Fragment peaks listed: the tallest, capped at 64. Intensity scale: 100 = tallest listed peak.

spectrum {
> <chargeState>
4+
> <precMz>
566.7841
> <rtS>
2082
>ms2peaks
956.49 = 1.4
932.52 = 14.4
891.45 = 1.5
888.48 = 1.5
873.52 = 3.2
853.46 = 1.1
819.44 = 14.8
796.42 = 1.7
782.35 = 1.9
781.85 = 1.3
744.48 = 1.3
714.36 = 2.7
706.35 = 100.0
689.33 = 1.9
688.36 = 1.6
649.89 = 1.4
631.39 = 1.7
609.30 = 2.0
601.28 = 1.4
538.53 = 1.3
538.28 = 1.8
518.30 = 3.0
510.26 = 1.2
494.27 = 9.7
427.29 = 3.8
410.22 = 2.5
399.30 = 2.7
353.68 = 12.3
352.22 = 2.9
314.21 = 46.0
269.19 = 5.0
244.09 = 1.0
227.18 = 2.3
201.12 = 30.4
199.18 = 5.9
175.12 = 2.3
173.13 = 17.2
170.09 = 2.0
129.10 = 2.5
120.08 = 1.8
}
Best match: NMDQAISEALAKTPGVCKMEK, probability 0.60
Annotation: y8 at 891.45; y13^2 at 688.36; y15^2 at 796.42; y17^2 at 888.48; y1-18 at 129.10
Probably co-isolated: SLLIPDTFAR, charge 2, m/z 566.82; its peaks: y1 at 175.12; b2 at 201.12; b3 at 314.21; b4 at 427.29; y4 at 494.27; y5 at 609.30; y6 at 706.35; y7 at 819.44; y8 at 932.52

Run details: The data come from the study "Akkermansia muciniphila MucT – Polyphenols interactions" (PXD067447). Species: Akkermansia muciniphila ATCC BAA-835. The proteins were cleaved with trypsin. The spectra come from Orbitrap Exploris 480, and fragmentation was by HCD.